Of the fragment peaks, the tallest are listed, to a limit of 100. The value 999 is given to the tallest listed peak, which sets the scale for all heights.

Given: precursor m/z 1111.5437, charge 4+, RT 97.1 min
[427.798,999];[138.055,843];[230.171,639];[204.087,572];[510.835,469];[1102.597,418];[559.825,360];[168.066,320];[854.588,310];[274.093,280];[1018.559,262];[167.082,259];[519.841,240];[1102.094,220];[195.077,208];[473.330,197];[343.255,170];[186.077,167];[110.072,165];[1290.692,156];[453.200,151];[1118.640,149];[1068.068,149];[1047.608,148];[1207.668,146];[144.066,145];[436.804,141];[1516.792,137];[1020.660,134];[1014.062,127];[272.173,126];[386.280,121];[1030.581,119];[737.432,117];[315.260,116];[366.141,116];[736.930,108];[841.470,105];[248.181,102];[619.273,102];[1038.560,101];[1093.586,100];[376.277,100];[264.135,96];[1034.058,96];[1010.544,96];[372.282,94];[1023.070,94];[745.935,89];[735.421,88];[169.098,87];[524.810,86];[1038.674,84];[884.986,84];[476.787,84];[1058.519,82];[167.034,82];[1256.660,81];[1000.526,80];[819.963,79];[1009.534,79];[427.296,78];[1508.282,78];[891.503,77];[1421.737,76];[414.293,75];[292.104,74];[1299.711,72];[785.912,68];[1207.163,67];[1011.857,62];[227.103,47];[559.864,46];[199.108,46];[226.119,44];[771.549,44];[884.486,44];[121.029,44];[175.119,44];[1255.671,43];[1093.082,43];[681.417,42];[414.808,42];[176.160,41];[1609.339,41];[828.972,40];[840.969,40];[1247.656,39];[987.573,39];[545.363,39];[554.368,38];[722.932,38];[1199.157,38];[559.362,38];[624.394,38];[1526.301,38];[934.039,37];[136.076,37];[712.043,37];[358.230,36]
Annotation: 110.072 [imm H]; 175.119 [y1]; 230.171 [whole tag]; 272.173 [y2]; 315.260 [a1]; 343.255 [b1]; 386.280 [b3²⁺]; 414.293 [b2]; 427.798 [b4-H3PO4²⁺]; 453.200 [int. PPEE]; 476.787 [b4²⁺]; 519.841 [b6-H3PO4²⁺]; 559.825 [y11²⁺]; 624.394 [y5]; 681.417 [b9-H3PO4²⁺]; 735.421 [y14²⁺]; 745.935 [b10-H3PO4²⁺]; 771.549 [b3]; 785.912 [b10-H2O²⁺]; 840.969 [y16²⁺]; 854.588 [b4-H3PO4]; 884.486 [y17²⁺]; 884.986 [y17²⁺ 13C]; 1030.581 [y10-NH3]; 1038.674 [b6-H3PO4]; 1047.608 [y10]; 1118.640 [y11]
Shortlist:
  [TMT6plex]-IAK[TMT6plex]T[Phospho]PSPPEEPS[Phospho]PLPS[Phospho]PT[Phospho]ASPNHTLAPASPAPVRPR	30%
  [TMT6plex]-IAK[TMT6plex]T[Phospho]PSPPEEPS[Phospho]PLPS[Phospho]PTAS[Phospho]PNHTLAPASPAPVRPR	20%
  [TMT6plex]-IAK[TMT6plex]T[Phospho]PS[Phospho]PPEEPS[Phospho]PLPS[Phospho]PTASPNHTLAPASPAPVRPR	15%

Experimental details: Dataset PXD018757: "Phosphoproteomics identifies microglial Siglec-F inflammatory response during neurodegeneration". Taxonomy: Mus musculus. The enzyme used for digestion was trypsin. The peptide ions were fragmented by HCD.